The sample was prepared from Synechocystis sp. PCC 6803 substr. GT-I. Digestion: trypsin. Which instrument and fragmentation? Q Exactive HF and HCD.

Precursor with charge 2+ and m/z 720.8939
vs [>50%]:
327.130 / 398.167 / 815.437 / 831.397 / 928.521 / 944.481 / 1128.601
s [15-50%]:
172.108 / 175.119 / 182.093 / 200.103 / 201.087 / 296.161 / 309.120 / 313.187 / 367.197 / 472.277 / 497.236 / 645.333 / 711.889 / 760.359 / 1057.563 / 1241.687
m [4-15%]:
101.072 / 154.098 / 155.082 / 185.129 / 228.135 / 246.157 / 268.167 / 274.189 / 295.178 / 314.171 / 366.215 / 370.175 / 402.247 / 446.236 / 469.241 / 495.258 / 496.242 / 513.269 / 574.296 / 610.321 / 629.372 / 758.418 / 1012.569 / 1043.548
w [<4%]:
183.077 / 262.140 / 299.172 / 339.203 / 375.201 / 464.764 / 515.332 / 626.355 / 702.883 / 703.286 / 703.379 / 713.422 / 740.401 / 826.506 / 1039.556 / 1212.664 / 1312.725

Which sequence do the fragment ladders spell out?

Precursor (2+) at m/z 720.8939: neutral mass 1439.773 Da.

y series, read from the C-terminus, starting from water plus a proton (19.018):
y1 175.119: +156.101 = R
y2 274.189: +99.070 = V
y3 402.247: +128.058 = Q
y4 515.332: +113.085 = L/I
y5 629.372: +114.040 = N
y6 758.418: +129.046 = E
y7 815.437: +57.019 = G
y8 928.521: +113.084 = L/I
y9 1057.563: +129.042 = E
y10 1128.601: +71.038 = A
y11 1241.687: +113.086 = L/I
y12 1312.725: +71.038 = A
Last y -> MH+ (whole peptide): 128.06 = Q

We read the b series from the N-terminus, starting from a proton (1.007):
b2 200.103: +199.096 = possibly A + Q
b3 313.187: +113.084 = L/I
b5 513.269: +200.082 = possibly A + E
b6 626.355: +113.086 = L/I

QAIAELGENIQVR is the matched peptide, and its calculated mass is 1439.773 Da. Telling L from I takes more than these masses.

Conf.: 0.99
Peak assignments: 101.072 is a_1; 172.108 is a_2; 175.119 is y_1; 182.093 is b_2-H2O; 183.077 is b_2-NH3; 185.129 is int(AI); 200.103 is b_2; 201.087 is int(AE); 228.135 is int(NI); 274.189 is y_2; 295.178 is b_3-H2O; 296.161 is b_3-NH3; 313.187 is b_3; 314.171 is int(IAE); 366.215 is b_4-H2O; 367.197 is b_4-NH3; 402.247 is y_3; 464.764 is y_8++; 495.258 is b_5-H2O; 496.242 is b_5-NH3; 513.269 is b_5; 515.332 is y_4; 626.355 is b_6; 629.372 is y_5; 711.889 is precursor-H2O++; 740.401 is y_6-H2O; 758.418 is y_6; 815.437 is y_7; 928.521 is y_8; 1057.563 is y_9; 1128.601 is y_10; 1241.687 is y_11; 1312.725 is y_12